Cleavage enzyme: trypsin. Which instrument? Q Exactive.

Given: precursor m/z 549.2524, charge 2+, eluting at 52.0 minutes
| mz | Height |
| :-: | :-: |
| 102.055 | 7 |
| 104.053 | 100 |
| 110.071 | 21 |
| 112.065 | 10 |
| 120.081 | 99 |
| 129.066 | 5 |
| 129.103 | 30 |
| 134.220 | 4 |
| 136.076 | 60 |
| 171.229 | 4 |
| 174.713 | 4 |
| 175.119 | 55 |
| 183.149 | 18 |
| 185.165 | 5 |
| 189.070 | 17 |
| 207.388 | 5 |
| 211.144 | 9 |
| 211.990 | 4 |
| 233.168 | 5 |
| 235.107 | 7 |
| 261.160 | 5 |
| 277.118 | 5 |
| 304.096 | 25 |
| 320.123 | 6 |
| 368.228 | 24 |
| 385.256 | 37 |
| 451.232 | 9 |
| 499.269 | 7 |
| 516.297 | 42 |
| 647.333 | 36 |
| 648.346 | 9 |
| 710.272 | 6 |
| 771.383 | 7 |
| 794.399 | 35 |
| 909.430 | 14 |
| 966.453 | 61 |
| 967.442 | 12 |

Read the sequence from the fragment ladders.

For precursor m/z 549.2524 and charge 2+: neutral mass 1096.490 Da.

y series from the C-terminal end, starting value H2O + H+ (19.018):
y1 175.119: +156.101 = R
y3 385.256: +210.137 = maybe L/I + P; order not shown
y4 516.297: +131.041 = M
y5 647.333: +131.036 = M
y6 794.399: +147.066 = F
y7 909.430: +115.031 = D
y8 966.453: +57.023 = G
Gap from the last y ion to MH+: 131.04 = M

b series | from N-terminus | start H+ (1.007):
b2 189.070: +188.063 = maybe G + M, or S + T; order not shown
b3 304.096: +115.026 = D

Together the steps give MGDFMM(210.137 Da)R, with each open stretch written as its mass.

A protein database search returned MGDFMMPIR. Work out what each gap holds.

210.137 Da is PI, whose residues add up to 210.137.
Whole peptide: calculated 1096.487 Da, measured 1096.490.

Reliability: 0.99
Peaks accounted for: 175.119 -> y1+, 385.256 -> y3+, 516.297 -> y4+, 647.333 -> y5+, 794.399 -> y6+, 909.430 -> y7+, 966.453 -> y8+, 189.070 -> b2+, 304.096 -> b3+, 368.228 -> y3-NH3+, 499.269 -> y4-NH3+, 183.149 -> internal-PI-CO, 211.144 -> internal-PI, 320.123 -> internal-GDF, 104.053 -> Imm-M, 120.081 -> Imm-F